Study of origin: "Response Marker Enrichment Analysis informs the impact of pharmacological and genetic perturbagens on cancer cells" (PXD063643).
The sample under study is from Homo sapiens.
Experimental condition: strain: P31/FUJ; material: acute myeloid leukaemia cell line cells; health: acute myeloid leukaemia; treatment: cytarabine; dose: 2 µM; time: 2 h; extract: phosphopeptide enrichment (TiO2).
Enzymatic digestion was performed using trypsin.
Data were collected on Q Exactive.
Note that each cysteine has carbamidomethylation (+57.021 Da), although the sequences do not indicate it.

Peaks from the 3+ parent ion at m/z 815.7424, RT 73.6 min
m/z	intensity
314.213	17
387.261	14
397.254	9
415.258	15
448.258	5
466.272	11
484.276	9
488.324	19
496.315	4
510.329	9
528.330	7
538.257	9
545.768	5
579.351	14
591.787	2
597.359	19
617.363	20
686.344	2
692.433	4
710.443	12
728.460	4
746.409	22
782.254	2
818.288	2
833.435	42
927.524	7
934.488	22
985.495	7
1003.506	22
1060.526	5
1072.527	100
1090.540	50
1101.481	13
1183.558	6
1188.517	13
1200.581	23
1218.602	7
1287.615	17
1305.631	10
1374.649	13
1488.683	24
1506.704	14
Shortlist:
1. SILTSLLLNSSQSS(+79.97)TSEETVLR (confidence 95%)
Protein's organism: Homo sapiens; Neutral mass: 2444.205 Da; Residues whose order the peaks leave open: S1-L3, S5-L7, L8-Q12, T19-R22
Labelled peaks: 314.213 (b3), 387.261 (a4), 415.258 (b4), 484.276 (b5-H2O), 488.324 (y4), 545.768 (y10-H3PO4^2), 597.359 (b6-H2O), 617.363 (y5), 710.443 (b7-H2O), 728.460 (b7), 746.409 (y6), 833.435 (y7), 934.488 (y8), 1003.506 (y9-H3PO4), 1090.540 (y10-H3PO4), 1101.481 (y9), 1188.517 (y10), 1218.602 (y11-H3PO4), 1305.631 (y12-H3PO4), 1506.704 (y14-H3PO4)